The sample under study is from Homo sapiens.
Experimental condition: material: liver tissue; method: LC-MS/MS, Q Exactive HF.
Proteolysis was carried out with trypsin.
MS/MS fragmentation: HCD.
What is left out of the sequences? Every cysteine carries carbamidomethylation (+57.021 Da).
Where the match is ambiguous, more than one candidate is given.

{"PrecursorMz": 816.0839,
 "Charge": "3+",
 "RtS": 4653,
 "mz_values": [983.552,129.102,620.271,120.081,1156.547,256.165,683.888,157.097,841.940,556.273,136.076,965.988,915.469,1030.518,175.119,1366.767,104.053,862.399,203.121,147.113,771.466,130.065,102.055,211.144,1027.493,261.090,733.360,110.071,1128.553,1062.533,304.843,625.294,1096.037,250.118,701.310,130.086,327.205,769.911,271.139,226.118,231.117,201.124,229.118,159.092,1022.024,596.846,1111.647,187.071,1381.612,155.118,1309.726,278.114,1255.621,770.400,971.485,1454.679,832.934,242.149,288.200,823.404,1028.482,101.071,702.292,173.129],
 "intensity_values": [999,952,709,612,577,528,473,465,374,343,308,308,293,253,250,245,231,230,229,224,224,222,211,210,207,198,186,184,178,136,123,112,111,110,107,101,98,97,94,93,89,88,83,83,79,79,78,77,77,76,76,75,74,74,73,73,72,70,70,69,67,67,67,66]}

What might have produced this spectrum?
GVVMETFGSGN(+0.98)GPTKPDLLQELR, high, 99%

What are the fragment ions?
{"101.071": "imm(Q)", "102.055": "imm(E)", "104.053": "imm(M)", "120.081": "imm(F)", "129.102": "a2+", "157.097": "b2+", "175.119": "y1+", "201.124": "internal DL-CO", "203.121": "internal VM-CO", "229.118": "internal DL", "231.117": "internal VM", "242.149": "internal LQ", "256.165": "b3+", "261.090": "internal ME", "288.200": "y2+", "327.205": "internal PTK", "683.888": "y12++", "769.911": "y14++", "771.466": "y6+", "832.934": "y16-H2O++", "841.940": "y16++", "915.469": "y17++", "965.988": "y18++", "983.552": "y8+", "1030.518": "y19++", "1096.037": "y20++", "1111.647": "y9+", "1366.767": "y12+"}